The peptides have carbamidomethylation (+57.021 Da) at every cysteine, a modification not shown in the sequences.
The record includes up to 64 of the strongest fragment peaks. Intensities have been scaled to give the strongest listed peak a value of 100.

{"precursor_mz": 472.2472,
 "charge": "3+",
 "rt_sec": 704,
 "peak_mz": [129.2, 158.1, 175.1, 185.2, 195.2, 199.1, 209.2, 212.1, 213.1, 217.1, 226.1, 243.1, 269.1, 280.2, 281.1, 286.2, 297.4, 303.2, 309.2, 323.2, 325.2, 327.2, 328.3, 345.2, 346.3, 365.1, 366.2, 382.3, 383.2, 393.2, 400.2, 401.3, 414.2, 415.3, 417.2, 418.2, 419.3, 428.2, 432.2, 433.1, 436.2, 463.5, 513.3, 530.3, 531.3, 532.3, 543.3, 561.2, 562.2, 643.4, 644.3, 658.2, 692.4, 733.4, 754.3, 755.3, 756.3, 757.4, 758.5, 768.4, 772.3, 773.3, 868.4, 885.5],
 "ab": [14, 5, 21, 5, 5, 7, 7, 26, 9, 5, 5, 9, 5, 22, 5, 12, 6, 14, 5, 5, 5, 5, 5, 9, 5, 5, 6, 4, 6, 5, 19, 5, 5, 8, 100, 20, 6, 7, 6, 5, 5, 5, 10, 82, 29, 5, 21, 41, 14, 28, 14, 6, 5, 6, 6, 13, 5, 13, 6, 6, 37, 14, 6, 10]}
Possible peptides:
  KSESEPNLLNQR 99%
Mods: none
Elemental formula: C58H99N19O22
Theoretical neutral mass: 1413.7212 Da
Matched intensity: 72%
Backbone bonds with an ion: 9 of 11
Organism: Escherichia coli
Order not fixed by the main ion series: K1-E3
Annotation: y3 417.2; y4 530.3; b5 561.2; b7 772.3; y4 13C 531.3; y5 643.4; b5-H2O 543.3; y1 175.1; y3 13C 418.2; y3-NH3 400.2; y5 13C 644.3; b5 13C 562.2; y2 303.2; b7 13C 773.3; y6 757.4; b7-NH3 755.3; y2-NH3 286.2; y4-NH3 513.3; b8 885.5; b3 345.2; b4-NH3 415.3; b2-NH3 199.1; b4 432.2; b8-NH3 868.4; y6 13C 758.5; b6 658.2; b7-NH3 13C 756.3; b3-H2O 327.2; y1-NH3 158.1; b4-H2O 414.2; y3-NH3 13C 401.3

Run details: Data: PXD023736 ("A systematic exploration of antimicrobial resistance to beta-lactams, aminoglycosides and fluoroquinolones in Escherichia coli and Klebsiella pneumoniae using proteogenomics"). The material is from Escherichia coli. Sample details: material: cell pellet; medium: Mueller-Hinton II broth; time: overnight culture. Cleaved with trypsin. Fragmentation: HCD; instrument: Orbitrap Fusion Lumos. Fragment m/z values are accurate only to about 0.5.